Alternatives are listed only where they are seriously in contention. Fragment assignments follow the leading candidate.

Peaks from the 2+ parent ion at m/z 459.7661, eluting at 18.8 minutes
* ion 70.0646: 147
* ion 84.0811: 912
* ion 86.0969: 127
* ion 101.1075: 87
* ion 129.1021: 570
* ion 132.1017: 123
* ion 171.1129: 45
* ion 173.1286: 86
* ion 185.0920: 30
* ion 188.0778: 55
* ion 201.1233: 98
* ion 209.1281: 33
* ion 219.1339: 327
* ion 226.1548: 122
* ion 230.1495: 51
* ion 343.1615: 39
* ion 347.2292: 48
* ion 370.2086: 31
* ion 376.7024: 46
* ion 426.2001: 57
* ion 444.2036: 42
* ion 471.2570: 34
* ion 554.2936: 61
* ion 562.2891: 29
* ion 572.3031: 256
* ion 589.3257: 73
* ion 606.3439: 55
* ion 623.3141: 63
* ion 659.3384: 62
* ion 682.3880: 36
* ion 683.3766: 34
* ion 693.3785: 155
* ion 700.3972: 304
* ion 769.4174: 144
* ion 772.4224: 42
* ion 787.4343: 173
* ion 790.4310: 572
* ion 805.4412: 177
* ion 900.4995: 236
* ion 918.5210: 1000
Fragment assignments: 132.1017: y1 +L, 219.1339: y2 +S, 347.2292: y3 +K, 606.3439: y6 +GTT, 693.3785: y7 +S, 790.4310: y8 +P, 226.1548: b2 +KP, 370.2086: b4 +SG, 471.2570: b5 +T, 572.3031: b6 +T, 700.3972: b7 +K, 787.4343: b8 +S, 201.1233: y2-H2O, 772.4224: y8-H2O, 209.1281: b2-NH3, 554.2936: b6-H2O, 682.3880: b7-H2O, 683.3766: b7-NH3, 769.4174: b8-H2O, 101.1075: a1, 918.5210: precursor, 185.0920: int. PS, 230.1495: int. TK, 343.1615: int. PSGT, 70.0646: immonium P, 84.0811: immonium K-NH3, 86.0969: immonium L/I
Best hit: KPSGTTKSL [99%]
Modifications: none
Monoisotopic mass: 917.5182 Da
Species: Homo sapiens
Order not fixed by the main ion series: none

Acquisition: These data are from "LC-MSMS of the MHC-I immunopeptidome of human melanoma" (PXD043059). The origin of the sample is Homo sapiens. Sample conditions: extract: MHC class I immunoprecipitated peptides. The experiment did not involve protease digestion of the sample. Source instrument: orbitrap.